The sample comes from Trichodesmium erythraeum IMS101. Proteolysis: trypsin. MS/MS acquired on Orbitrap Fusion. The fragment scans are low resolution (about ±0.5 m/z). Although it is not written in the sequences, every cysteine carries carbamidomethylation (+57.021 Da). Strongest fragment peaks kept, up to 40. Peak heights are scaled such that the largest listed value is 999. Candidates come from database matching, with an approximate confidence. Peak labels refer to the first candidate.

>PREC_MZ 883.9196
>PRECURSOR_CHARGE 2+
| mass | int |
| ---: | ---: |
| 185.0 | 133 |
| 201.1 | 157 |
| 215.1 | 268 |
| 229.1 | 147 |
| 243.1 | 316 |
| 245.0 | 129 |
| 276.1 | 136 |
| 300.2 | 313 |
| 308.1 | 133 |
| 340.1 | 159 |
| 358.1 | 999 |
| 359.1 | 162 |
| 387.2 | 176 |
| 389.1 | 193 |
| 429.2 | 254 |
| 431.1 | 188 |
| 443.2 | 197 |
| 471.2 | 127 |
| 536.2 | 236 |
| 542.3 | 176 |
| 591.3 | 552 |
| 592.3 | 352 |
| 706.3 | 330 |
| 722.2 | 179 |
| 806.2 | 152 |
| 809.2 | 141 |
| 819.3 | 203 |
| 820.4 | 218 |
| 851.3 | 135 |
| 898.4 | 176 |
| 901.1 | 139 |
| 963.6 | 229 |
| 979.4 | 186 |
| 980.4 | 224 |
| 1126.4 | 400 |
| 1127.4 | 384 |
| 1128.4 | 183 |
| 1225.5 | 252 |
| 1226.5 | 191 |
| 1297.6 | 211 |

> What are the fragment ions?
276.1	y2 +EK
591.3	y4 +WE
706.3	y5 +D
819.3	y6 +L
979.4	y7 +C
1126.4	y8 +F
1225.5	y9 +V
243.1	b2 +LE
358.1	b3 +D
471.2	b4 +L
542.3	b5 +A
387.2	y3-H2O
340.1	b3-H2O
215.1	a2
443.2	a4
359.1	b3 isotope
1226.5	y9 isotope

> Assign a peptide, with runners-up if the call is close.
#1 LEDLAVFCLDWEEK | 99%

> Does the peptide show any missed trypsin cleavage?
Missed sites: 0.

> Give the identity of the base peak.
For m/z 358.1, the assignment is b3: the first 3 residues (LED), charge 1+.